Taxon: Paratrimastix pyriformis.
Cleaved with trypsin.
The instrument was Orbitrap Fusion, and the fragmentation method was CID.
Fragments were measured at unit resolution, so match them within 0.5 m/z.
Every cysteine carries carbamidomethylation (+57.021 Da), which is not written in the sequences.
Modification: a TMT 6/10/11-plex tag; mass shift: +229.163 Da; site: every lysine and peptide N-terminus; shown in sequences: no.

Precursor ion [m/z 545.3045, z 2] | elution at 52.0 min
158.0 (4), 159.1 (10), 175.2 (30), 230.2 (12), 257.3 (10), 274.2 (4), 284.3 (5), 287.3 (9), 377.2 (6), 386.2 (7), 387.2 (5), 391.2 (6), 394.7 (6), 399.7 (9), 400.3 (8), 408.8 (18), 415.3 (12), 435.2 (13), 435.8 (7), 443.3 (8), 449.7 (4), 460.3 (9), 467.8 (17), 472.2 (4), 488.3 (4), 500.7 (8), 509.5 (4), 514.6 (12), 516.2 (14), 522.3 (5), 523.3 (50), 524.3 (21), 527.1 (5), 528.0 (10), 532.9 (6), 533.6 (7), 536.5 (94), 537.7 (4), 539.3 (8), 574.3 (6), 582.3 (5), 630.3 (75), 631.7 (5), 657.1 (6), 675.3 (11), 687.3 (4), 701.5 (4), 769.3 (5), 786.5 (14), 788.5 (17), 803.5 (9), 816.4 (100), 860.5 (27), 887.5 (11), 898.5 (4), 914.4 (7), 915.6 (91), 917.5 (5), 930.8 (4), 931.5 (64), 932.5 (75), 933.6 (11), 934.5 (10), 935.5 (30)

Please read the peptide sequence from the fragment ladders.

The neutral mass is 1088.594 Da for the 2+ precursor at m/z 545.3045.

The y series goes from the C-terminus, and its starting value is water plus a proton (19.018):
y1 175.2: +156.2 = R
y2 274.2: +99.0 = V
y3 460.3: +186.1 = W
y4 574.3: +114.0 = N
y5 675.3: +101.0 = T
y6 803.5: +128.2 = Q
The whole peptide (MH+) lies 286.1 above the last y ion, matching G with the terminal +229.16

b ladder, starting at 1.007 for a proton, read from the N-terminus:
b1 287.3: +286.3 = G with the terminal +229.16
b2 415.3: +128.0 = Q
b3 516.2: +100.9 = T
b4 630.3: +114.1 = N
b5 816.4: +186.1 = W
b6 915.6: +99.2 = V
How far from the last b ion to MH+ minus water? 156.0 = R

Peptide match GQTNWVR; calc. mass 1088.593 Da.

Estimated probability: 99%
Ions assigned:
| m/z | ion |
|---|---|
| 158.0 | y1-NH3 |
| 159.1 | imm W |
| 175.2 | y1 |
| 274.2 | y2 |
| 287.3 | b1 |
| 415.3 | b2 |
| 443.3 | y3-NH3 |
| 460.3 | y3 |
| 488.3 | a3 |
| 516.2 | b3 |
| 536.5 | parent-H2O(2+) |
| 574.3 | y4 |
| 630.3 | b4 |
| 675.3 | y5 |
| 786.5 | y6-NH3 |
| 803.5 | y6 |
| 816.4 | b5 |
| 887.5 | a6 |
| 898.5 | b6-NH3 |
| 915.6 | b6 |